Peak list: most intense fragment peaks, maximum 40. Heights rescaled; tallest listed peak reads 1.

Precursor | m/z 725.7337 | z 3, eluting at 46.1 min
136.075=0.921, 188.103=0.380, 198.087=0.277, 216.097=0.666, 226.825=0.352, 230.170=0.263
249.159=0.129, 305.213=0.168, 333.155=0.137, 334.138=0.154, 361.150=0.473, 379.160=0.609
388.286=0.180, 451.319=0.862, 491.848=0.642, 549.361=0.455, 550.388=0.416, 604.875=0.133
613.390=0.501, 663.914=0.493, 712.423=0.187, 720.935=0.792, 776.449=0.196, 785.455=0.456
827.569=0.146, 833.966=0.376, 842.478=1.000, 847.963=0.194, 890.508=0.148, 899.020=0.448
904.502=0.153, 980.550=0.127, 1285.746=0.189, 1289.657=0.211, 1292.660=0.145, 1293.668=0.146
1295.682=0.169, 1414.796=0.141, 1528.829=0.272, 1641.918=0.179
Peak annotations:
y(9)^2: 842.48
Y immonium: 136.08
y(1): 451.32
y(7)^2: 720.94
b(2): 216.10
y(3)^2: 491.85
b(3): 379.16
y(5)^2: 613.39
y(6)^2: 663.91
b(3)-H2O: 361.15
y(8)^2: 785.46
y(4)^2: 549.36
y(10)^2: 899.02
y(2): 550.39
a(2): 188.10
y(9)-NH3^2: 833.97
b(2)-H2O: 198.09
y(8)-H2O^2: 776.45
y(7)-NH3^2: 712.42
whole tag: 305.21
y(10)-NH3^2: 890.51
y(5)-NH3^2: 604.88
y(11)^2: 980.55
Proposed peptides:
1) NTYLNENTQDK[+304.2071]VK[+304.2071] (confident, 99%)
Modifications: a TMTpro tag on K11 and a TMTpro tag on K13
Formula: C82[13C]14H157N21[15N]4O31
Matched intensity: 77%
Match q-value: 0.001
Source protein: Uncharacterized protein (Bd3702, Q6MH56)
Residues: 333-345
Neutral mass: 2174.179 Da
Stretches of unproven order: N1-T2

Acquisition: Enzyme: trypsin. Acquired on Orbitrap Fusion Lumos.